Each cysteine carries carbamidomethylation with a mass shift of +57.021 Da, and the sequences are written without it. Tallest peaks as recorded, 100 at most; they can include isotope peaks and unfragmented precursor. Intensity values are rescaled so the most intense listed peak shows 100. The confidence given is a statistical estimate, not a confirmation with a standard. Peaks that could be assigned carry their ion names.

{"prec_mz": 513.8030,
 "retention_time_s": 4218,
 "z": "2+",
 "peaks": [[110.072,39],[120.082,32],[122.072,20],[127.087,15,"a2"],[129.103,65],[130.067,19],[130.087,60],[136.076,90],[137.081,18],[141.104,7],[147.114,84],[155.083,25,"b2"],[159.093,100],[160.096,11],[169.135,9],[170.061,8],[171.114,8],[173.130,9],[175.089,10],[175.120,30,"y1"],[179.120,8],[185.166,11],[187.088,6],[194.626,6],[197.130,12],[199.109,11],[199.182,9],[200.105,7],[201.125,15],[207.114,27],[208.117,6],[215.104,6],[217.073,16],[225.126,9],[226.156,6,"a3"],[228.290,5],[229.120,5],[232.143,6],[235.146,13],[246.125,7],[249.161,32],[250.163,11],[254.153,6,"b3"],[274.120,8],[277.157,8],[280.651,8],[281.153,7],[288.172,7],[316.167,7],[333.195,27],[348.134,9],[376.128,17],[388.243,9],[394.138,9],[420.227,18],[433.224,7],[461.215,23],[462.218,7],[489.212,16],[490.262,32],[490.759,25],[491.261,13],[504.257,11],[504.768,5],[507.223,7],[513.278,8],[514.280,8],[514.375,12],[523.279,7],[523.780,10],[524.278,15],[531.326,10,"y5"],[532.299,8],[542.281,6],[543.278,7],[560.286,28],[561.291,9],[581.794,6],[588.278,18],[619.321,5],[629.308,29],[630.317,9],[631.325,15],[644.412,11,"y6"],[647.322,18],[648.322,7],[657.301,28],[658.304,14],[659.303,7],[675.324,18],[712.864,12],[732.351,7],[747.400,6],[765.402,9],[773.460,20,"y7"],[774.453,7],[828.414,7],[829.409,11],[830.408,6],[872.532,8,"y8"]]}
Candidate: GPVELTGVVR
How sure: probable, 90%
Not ruled out: none
Mods: none
Elemental formula: C45H79N13O14
Matched intensity: 8%
Bond coverage: 5 of 9
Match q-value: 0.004
Protein's organism: Bombyx mori

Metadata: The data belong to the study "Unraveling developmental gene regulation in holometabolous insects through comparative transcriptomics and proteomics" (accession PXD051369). In terms of species, the sample is from Bombyx mori. Recorded for this sample: material: whole animal; time: egg, freshly laid (white); stage: egg. The protein sample was treated with trypsin for digestion. MS instrument: Orbitrap Exploris 480 | fragmentation: HCD.